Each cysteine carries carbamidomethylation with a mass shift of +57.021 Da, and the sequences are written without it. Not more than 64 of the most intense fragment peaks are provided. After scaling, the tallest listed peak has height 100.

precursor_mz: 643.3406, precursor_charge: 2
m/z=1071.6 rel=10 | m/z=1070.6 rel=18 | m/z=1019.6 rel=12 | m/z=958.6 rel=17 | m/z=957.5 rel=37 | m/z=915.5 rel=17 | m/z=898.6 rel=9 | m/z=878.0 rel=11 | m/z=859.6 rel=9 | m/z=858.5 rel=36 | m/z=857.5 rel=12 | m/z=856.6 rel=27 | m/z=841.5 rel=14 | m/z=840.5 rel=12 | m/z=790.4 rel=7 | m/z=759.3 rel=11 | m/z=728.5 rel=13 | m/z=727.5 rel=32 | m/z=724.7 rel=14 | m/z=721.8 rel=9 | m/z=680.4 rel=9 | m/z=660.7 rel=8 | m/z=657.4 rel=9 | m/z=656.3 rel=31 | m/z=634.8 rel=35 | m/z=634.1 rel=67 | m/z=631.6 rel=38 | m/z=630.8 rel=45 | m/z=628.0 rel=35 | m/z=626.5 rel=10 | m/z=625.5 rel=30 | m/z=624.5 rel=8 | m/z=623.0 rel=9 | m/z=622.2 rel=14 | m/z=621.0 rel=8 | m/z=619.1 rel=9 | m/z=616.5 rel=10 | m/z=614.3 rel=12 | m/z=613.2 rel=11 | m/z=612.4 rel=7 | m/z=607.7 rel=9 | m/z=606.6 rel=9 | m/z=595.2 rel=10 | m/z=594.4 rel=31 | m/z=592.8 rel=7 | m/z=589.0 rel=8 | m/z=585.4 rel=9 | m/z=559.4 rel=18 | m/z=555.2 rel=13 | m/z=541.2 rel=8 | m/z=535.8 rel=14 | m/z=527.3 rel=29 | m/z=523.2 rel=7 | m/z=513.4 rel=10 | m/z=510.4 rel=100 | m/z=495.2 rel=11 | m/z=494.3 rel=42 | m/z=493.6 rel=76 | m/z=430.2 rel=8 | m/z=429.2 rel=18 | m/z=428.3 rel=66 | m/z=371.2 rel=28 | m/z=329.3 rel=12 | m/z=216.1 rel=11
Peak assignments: 371.2 = y(3), 428.3 = y(4), 527.3 = y(5), 656.3 = y(6), 727.5 = y(7), 856.6 = y(8), 957.5 = y(9), 1070.6 = y(10), 535.8 = y(10)(2+), 592.8 = y(11)(2+), 216.1 = b(2), 329.3 = b(3), 430.2 = b(4), 559.4 = b(5), 759.3 = b(7), 858.5 = b(8), 915.5 = b(9), 510.4 = y(5)-NH3, 541.2 = b(5)-H2O, 612.4 = b(6)-H2O, 840.5 = b(8)-H2O, 634.1 = p-H2O(2+), 429.2 = y(4) M+1, 657.4 = y(6) M+1, 728.5 = y(7) M+1, 857.5 = y(8) M+1, 859.6 = b(8) M+1, 958.6 = y(9) M+1, 1071.6 = y(10) M+1
Hits:
  TNLTEAEVGPVR (prob. 0.99)
Mods: none
Elemental formula: C54H92N16O20
Error: -0.6 ppm
Share of listed intensity explained: 53%
Bonds covered: 9 of 11
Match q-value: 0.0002
Precursor neutral mass: 1284.667 Da

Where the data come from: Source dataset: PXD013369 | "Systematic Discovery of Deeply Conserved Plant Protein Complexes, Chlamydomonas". The sample derives from Chlamydomonas reinhardtii. Recorded for this sample: run type: fraction series; strain: UTEX 2337 (cell wall-less); material: whole cells; extract: nuclear extract (CelLytic PN kit); method: size exclusion fractionation (BioSep-SEC-s4000), Orbitrap Fusion; fraction: 27. Proteins were digested with trypsin. Fragment m/z values are accurate only to about 0.5.